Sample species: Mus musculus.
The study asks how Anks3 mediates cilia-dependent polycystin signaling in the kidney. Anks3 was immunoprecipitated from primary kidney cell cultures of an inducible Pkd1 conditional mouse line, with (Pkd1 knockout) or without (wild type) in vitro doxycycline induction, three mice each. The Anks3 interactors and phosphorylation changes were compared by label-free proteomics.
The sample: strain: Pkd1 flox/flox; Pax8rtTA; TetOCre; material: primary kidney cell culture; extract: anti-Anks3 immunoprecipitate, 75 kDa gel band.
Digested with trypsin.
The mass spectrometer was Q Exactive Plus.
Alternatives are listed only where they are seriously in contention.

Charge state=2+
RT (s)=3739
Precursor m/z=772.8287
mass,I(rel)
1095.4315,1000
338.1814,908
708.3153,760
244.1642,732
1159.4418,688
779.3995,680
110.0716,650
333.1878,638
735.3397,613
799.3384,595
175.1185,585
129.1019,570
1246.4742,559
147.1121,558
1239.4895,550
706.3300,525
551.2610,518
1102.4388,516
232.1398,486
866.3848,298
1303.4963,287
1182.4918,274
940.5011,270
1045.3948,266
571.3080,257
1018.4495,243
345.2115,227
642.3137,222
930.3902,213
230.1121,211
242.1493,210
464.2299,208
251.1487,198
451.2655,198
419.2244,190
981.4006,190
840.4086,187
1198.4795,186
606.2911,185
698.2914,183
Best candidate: AGLGSGGDMTM(+15.99)SMTGR (confidence 0.98)
PTMs: oxidation on M11; Precursor error: -0.0 ppm; Cleavages seen: 13 of 15; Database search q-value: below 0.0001; Organism: Mus musculus
Peak identities: y(1) 175.1185, y(2) 232.1398, b(3) 242.1493, y(3) 333.1878, y(4) 464.2299, y(5) 551.2610, y(6) 698.2914, y(7)-CH4SO 735.3397, y(7) 799.3384, y(8)-CH4SO 866.3848, y(8) 930.3902, y(9) 1045.3948, y(10) 1102.4388, y(11) 1159.4418, y(12)-CH4SO 1182.4918, y(12) 1246.4742, y(13) 1303.4963